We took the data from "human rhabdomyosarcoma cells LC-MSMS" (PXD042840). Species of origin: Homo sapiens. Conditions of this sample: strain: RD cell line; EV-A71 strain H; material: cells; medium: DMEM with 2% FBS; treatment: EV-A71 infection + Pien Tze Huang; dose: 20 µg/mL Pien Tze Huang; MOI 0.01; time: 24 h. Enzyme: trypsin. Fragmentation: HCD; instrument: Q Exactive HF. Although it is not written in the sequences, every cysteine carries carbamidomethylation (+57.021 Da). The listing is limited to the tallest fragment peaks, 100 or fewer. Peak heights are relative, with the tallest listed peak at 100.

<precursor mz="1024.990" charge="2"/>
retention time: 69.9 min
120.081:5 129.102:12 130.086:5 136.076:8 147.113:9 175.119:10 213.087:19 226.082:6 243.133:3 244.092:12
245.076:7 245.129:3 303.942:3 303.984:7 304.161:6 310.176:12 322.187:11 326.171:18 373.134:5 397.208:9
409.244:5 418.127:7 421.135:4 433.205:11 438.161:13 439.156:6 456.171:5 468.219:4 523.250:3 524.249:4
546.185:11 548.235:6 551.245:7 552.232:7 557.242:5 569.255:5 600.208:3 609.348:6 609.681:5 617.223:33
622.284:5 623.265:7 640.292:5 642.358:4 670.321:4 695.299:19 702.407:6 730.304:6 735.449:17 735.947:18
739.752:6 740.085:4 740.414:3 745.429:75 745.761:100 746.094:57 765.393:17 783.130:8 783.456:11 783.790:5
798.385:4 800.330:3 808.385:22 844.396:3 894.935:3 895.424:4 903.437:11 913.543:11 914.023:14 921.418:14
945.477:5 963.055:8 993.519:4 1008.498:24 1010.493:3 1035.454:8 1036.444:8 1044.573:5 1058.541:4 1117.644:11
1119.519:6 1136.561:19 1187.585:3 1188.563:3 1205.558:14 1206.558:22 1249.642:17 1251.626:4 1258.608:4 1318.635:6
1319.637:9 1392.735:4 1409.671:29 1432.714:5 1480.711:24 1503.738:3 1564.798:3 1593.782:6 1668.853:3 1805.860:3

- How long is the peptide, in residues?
  A total of 17 residues.

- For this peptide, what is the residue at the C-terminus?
  R, that is, arginine.

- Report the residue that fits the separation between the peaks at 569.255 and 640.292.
  The residue mass of alanine (A) is 71.037, which matches the gap of 71.037.

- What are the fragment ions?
  y_11 1409.67
y_8 1008.50
y_12 1480.71
y_6 808.39
y_5 695.30
y_9 1136.56
int. PDL 326.17
y_10 1249.64
b_4-H2O 438.16
b_2 244.09
y_15²⁺ 903.44
y_3 433.21
y_1 175.12
int. PDLA 397.21
b_5-H2O 551.25
b_6-NH3 623.27
b_5-NH3 552.23
y_9-NH3 1119.52
y_4 548.24
y_2 304.16
b_2-H2O 226.08
y_13 1593.78
b_4 456.17
b_5 569.26
Imm-F 120.08
b_6 640.29
int. PDLAC 557.24
b_6-H2O 622.28
int. PDLACL 670.32
b_7 800.33
y_15-NH3²⁺ 894.94
y_15 1805.86

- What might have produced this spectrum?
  {"ENPDLACLQSIIFDEER": 0.99}